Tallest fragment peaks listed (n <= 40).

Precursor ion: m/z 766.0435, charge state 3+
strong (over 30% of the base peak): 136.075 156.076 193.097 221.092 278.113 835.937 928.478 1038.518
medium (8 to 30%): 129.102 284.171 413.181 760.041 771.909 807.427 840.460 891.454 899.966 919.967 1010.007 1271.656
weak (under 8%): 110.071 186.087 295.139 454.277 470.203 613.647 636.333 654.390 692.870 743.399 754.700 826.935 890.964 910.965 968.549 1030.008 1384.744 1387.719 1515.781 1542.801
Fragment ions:
- y1 +H, 156.076
- y2 +K, 284.171
- y4 +GI, 454.277
- y6 +SL, 654.390
- y8 +GE, 840.460
- y9 +K, 968.549
- y12 +STD, 1271.656
- y12^2, 636.333
- y13 +L, 1384.744
- y13^2, 692.870
- y14^2 +T, 743.399
- y15 +G, 1542.801
- y15^2, 771.909
- y16^2 +A, 807.427
- y17^2 +G, 835.937
- y18^2 +Q, 899.966
- y19^2 +G, 928.478
- y20^2 +Y, 1010.007
- y21^2 +G, 1038.518
- b2 +GY, 221.092
- b3 +G, 278.113
- y17-H2O^2, 826.935
- y18-H2O^2, 890.964
- y18-NH3^2, 891.454
- y19-NH3^2, 919.967
- y21-NH3^2, 1030.008
- a2, 193.097
- precursor-H2O^3, 760.041
- int GQ, 186.087
- immonium H, 110.071
- immonium Y, 136.075
Putative IDs:
* GYGYGQGAGTLSTDKGESLGIKH (very strong, 99%)
Chemical formula: C99H154N28O35 | Calculated mass: 2295.1131 Da | From protein: Cysteine and glycine-rich protein 1 (CSRP1, P21291) | Protein's organism: Homo sapiens | Precursor neutral mass: 2295.109 Da | Order taken from the database: G1-Y2, S12-D14, G16-E17, S18-L19, G20-I21

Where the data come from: The sample was obtained from Homo sapiens. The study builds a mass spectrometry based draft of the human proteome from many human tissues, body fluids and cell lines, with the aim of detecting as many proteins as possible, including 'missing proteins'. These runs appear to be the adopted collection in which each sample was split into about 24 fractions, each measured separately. These are HCD spectra.